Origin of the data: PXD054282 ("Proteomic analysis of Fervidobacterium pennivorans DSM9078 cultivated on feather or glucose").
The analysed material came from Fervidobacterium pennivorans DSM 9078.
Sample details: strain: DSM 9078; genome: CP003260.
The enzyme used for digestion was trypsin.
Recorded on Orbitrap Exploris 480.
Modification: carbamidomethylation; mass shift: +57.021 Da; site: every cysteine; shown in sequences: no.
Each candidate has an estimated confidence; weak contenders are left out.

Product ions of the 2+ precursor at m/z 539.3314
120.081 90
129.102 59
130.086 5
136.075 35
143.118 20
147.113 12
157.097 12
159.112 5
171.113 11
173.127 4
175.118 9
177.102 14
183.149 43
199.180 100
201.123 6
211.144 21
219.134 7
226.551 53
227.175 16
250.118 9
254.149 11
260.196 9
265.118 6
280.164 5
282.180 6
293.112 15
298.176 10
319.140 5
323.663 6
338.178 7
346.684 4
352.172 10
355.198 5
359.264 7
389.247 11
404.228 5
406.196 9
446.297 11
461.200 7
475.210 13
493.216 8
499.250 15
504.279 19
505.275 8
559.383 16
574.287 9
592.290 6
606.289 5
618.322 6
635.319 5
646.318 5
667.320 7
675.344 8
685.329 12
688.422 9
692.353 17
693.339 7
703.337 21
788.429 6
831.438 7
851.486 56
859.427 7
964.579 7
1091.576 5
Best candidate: LIYELSVLK
How sure: confident, 99%
PTMs: none; Error: +0.1 ppm; Share of listed intensity explained: 36%; Taxon: Fervidobacterium pennivorans; Measured neutral mass: 1076.648 Da; Order not shown by the fragments: none
Peak assignments: 199.18 is a2+ | 129.10 is y1-H2O+ | 851.49 is y7+ | 136.08 is imm Y | 559.38 is y5+ | 227.18 is b2+ | 147.11 is y1+ | 446.30 is y4+ | 260.20 is y2+ | 688.42 is y6+ | 406.20 is internal-IYE | 964.58 is y8+ | 359.26 is y3+ | 130.09 is y1-NH3+